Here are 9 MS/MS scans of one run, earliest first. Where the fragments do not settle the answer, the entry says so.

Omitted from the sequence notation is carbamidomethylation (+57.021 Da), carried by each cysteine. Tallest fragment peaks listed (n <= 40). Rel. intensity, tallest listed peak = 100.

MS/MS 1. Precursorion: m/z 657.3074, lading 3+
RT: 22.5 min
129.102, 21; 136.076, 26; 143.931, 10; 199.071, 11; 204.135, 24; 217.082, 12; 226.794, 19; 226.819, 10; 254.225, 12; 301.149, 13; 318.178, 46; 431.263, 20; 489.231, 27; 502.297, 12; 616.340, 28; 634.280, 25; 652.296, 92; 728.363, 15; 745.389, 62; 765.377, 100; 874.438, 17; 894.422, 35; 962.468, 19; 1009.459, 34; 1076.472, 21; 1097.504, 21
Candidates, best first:
#1 KGSTDFIEDTEENALNGK as its M+2 isotope [75%]
#2 KGSTDFIEDTEEN(deam)ALNGK as its M+1 isotope [15%]
The 1 Da shift has two readings: isotope or deamidation.
What each peak is for the first candidate: 745.389 (y7) | 318.178 (y3) | 616.340 (y6) | 489.231 (b5) | 204.135 (y2) | 129.102 (y1-H2O) | 1076.472 (b10-H2O) | 431.263 (y4) | 874.438 (y8) | 728.363 (y7-NH3) | 301.149 (y3-NH3) | 502.297 (y5)

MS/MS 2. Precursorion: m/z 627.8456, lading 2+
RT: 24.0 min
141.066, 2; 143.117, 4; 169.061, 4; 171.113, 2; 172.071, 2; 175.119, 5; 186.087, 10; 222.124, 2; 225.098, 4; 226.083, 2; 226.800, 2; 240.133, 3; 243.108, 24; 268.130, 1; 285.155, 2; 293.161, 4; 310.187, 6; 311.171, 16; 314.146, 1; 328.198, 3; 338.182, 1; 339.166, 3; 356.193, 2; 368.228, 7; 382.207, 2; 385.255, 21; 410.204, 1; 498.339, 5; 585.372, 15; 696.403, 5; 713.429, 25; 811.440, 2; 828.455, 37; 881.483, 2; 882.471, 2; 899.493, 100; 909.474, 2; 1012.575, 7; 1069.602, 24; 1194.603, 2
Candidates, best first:
#1 QNLRDALAASVP [50%]
#2 something else [50%]
What each peak is: 899.493 (y9) | 243.108 (b2) | 1012.575 (y10) | 225.098 (b2-H2O) | 328.198 (a3) | 339.166 (b3-NH3) | 882.471 (b8) | 356.193 (b3) | 881.483 (y9-H2O) | 226.083 (b2-NH3) | 811.440 (b7) | 338.182 (b3-H2O)

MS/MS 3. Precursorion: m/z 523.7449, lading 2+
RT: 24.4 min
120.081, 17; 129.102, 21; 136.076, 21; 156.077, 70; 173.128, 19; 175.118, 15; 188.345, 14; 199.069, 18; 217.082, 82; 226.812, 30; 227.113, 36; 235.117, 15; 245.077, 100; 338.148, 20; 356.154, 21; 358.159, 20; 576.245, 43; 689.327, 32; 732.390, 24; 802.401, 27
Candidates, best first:
#1 DELLGYEAH [99%]
PTMs: none; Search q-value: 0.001; Specificity: one end was not made by the enzyme
What each peak is: 245.077 (b2) | 217.082 (a2) | 156.077 (y1) | 576.245 (y5) | 227.113 (y2) | 689.327 (y6) | 802.401 (y7) | 136.076 (immonium Y) | 356.154 (y3) | 338.148 (y3-H2O) | 358.159 (b3)

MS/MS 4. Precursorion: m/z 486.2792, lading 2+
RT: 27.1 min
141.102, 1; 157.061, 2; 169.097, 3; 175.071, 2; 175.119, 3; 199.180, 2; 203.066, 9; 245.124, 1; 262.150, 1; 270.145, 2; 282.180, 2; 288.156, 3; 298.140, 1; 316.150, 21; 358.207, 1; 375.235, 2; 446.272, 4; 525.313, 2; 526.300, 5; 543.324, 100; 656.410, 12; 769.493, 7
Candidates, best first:
#1 DSLLPDALK [70%]
#2 something else [30%]
What each peak is: 543.324 (y5) | 316.150 (b3) | 656.410 (y6) | 203.066 (b2) | 769.493 (y7) | 526.300 (b5) | 446.272 (y4) | 288.156 (a3) | 175.071 (a2) | 525.313 (y5-H2O) | 298.140 (b3-H2O)

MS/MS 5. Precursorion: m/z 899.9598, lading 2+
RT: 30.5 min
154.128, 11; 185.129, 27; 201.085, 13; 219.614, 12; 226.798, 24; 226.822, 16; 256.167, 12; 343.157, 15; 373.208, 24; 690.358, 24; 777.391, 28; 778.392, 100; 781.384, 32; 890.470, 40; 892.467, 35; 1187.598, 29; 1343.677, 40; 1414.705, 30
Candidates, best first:
#1 IAAEAGVDDVLAEATPEK [90%]
PTMs: none; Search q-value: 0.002; Specificity: one end was not made by the enzyme
What each peak is: 1343.677 (y13) | 1414.705 (y14) | 1187.598 (y11) | 185.129 (b2) | 373.208 (y3) | 256.167 (b3)

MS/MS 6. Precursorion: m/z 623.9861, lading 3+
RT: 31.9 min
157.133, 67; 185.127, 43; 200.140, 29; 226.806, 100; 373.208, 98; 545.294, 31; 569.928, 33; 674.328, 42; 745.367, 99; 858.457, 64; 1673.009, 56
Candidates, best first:
#1 AIAAEAGVDDVLAEATPEK [90%]
PTMs: none; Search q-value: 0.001; Specificity: one end was not made by the enzyme
What each peak is: 745.367 (y7) | 373.208 (y3) | 157.133 (a2) | 858.457 (y8) | 185.127 (b2) | 674.328 (y6) | 545.294 (y5)

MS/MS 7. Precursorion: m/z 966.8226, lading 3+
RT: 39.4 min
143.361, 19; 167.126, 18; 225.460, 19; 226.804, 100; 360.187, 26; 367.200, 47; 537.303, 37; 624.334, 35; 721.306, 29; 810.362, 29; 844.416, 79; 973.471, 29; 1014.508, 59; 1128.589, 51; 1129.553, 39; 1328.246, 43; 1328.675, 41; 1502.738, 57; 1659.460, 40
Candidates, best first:
#1 VNEQPGSASVVQSISSSLNGIGYSGIGYK [90%]
PTMs: none; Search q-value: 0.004; Specificity: one end was not made by the enzyme
What each peak is: 844.416 (y8) | 1014.508 (y10) | 1502.738 (y15) | 1128.589 (y11) | 367.200 (y3) | 1328.675 (y13) | 537.303 (y5) | 624.334 (y6)

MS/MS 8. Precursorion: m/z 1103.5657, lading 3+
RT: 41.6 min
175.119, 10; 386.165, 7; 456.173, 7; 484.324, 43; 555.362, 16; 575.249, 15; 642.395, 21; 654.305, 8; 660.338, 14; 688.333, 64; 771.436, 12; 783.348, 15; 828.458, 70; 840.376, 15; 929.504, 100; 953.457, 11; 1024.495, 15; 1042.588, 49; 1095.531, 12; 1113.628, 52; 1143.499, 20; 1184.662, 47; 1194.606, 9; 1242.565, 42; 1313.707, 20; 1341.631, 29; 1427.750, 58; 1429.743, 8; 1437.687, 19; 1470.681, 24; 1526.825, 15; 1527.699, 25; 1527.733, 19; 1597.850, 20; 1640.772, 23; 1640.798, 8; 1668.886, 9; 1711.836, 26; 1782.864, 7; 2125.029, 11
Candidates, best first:
#1 VAAGEMIPGDGEVIEGIAAVNEAAITGESAPVIR as its M+2 isotope [90%]
PTMs: none
What each peak is: 929.504 (y9) | 828.458 (y8) | 1427.750 (y14) | 1113.628 (y11) | 1042.588 (y10) | 1184.662 (y12) | 484.324 (y4) | 642.395 (y6) | 1313.707 (y13) | 1597.850 (y16) | 555.362 (y5) | 1526.825 (y15) | 771.436 (y7) | 175.119 (y1) | 1668.886 (y17) | 386.165 (NEAA internal) | 456.173 (PGDGE internal)

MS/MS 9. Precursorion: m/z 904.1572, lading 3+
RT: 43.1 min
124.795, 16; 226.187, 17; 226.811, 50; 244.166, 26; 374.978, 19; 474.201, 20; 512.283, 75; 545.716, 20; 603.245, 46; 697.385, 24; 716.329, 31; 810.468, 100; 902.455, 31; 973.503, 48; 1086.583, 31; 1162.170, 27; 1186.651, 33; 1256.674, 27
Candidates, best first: no peptide assigned

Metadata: Peptides were generated by digestion with trypsin. Instrument for these spectra: Orbitrap Exploris 240.